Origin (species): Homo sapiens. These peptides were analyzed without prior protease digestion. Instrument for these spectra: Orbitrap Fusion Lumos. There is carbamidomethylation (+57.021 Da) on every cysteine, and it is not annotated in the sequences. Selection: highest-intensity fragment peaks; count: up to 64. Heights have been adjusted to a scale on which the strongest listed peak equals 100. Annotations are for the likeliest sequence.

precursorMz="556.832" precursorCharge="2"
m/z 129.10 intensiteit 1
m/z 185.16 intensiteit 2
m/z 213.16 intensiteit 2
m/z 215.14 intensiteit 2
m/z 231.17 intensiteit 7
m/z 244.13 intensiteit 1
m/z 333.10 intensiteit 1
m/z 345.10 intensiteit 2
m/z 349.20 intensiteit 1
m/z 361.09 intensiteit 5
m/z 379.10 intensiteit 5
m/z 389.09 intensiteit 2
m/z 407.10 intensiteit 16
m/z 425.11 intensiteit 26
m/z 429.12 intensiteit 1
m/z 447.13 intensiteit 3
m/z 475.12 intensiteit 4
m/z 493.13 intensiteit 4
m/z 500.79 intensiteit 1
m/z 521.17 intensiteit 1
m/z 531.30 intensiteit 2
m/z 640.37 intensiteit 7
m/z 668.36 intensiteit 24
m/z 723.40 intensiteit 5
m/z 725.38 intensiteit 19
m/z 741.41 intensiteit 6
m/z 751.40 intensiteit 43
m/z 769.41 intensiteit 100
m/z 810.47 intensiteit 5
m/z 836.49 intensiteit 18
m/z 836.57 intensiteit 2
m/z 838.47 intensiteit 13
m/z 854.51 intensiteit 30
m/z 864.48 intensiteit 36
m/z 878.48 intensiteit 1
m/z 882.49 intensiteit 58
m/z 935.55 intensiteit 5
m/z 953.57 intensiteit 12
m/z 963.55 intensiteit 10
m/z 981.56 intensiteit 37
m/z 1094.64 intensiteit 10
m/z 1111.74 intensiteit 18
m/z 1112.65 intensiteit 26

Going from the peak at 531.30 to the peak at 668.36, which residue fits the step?
The spacing of 137.06 matches histidine (H), whose residue mass is 137.06.

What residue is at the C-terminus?
That is leucine or isoleucine (L/I).

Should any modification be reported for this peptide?
No, there is none to report.

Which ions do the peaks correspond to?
{"y2": 231.17, "b4": 531.30, "b5": 668.36, "b6": 769.41, "b7": 882.49, "b8": 981.56, "y2-H2O": 213.16, "b6-H2O": 751.40, "b7-H2O": 864.48, "b8-H2O": 963.55, "a5": 640.37, "a6": 741.41, "a8": 953.57, "precursor": 1112.65, "internal TI": 215.14}

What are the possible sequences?
FRNLHTIVL
Confidence in the match: very high